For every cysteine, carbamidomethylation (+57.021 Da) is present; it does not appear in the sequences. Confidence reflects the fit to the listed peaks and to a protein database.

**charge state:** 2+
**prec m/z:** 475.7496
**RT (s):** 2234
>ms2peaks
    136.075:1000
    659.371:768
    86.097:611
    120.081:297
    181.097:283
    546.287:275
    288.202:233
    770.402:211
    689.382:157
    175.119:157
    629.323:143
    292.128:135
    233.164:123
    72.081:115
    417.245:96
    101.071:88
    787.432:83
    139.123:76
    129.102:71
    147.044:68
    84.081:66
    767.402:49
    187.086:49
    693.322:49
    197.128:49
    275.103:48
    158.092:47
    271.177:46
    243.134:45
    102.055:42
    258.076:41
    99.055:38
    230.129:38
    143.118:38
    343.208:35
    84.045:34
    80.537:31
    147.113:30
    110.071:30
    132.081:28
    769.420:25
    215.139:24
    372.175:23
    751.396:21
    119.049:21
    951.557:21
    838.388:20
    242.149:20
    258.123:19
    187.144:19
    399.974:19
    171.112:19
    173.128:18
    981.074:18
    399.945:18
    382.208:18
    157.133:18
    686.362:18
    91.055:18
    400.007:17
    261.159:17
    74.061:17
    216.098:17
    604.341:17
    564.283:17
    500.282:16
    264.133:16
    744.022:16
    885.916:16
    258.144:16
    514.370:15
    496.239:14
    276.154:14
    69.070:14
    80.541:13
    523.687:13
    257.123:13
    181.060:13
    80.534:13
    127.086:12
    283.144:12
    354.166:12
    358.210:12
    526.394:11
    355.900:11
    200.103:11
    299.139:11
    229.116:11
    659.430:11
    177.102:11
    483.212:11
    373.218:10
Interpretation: YQIEEIR
Reliability: confident, 99%
Alternatives: none
PTMs: none | Elemental formula: C42H67N11O14 | Matched intensity: 61% | Backbone bonds with an ion: 6 of 6 | Observed mass: 949.485 Da | Stretches of unproven order: none
Matched peaks:
m/z 84.045: immonium E-18
m/z 86.097: immonium L/I
m/z 101.071: immonium Q
m/z 102.055: immonium E
m/z 136.075: immonium Y
m/z 158.092: y1-17
m/z 175.119: y1
m/z 215.139: int IE-28
m/z 242.149: int QI
m/z 243.134: int IE
m/z 264.133: a2
m/z 271.177: y2-17
m/z 275.103: b2-17
m/z 288.202: y2
m/z 292.128: b2
m/z 354.166: int IEE-18
m/z 372.175: int IEE
m/z 417.245: y3
m/z 546.287: y4
m/z 659.371: y5
m/z 769.420: y6-18
m/z 770.402: y6-17
m/z 787.432: y6

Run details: This sample is of Schistosoma mansoni origin. Conditions of this sample: material: esophageal fragment of adult worm; time: adult, 45 days after mouse infection. The sample was digested using trypsin. The instrument was Q Exactive HF.